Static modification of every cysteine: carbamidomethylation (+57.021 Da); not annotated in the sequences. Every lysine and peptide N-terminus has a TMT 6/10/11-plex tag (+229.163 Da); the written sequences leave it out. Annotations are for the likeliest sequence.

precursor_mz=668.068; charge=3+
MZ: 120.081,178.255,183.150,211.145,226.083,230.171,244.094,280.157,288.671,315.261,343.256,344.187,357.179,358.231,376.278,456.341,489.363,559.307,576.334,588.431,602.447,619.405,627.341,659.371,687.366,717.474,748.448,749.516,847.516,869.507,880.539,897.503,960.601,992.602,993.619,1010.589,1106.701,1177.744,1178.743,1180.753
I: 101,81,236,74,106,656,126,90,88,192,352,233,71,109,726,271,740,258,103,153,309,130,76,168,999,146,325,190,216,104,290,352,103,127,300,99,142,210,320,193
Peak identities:
376.278	y1
489.363	y2
602.447	y3
749.516	y4
992.602	y6
358.231	b1
559.307	b3
687.366	b4
897.503	b6
1010.589	b7
659.371	a4
869.507	a6
183.150	int. PI-CO
211.145	int. PI
226.083	int. NE-H2O
244.094	int. NE
357.179	int. INE
120.081	immonium F
230.171	whole tag
Candidate: QSNQPIINEFLLK
Estimated probability: 99%
Modified residues: only the fixed ones | Theoretical neutral mass: 2001.1665 Da | Intensity explained: 58% | Bonds covered: 9 of 12 | Measured neutral mass: 2001.182 Da

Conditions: Organism(s): Desulfitobacterium hafniense DCB-2. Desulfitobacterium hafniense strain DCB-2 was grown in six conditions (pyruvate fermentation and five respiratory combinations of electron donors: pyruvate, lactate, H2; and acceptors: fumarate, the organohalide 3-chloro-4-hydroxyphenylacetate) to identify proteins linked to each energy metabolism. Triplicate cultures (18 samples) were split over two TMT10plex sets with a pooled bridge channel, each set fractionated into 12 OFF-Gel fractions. Sample details: strain: DCB-2; material: cells; extract: OFF-Gel peptide fraction; fraction: 07. Protein cleavage by trypsin. The mass spectrometer used was Orbitrap Fusion Lumos, with HCD as the fragmentation method.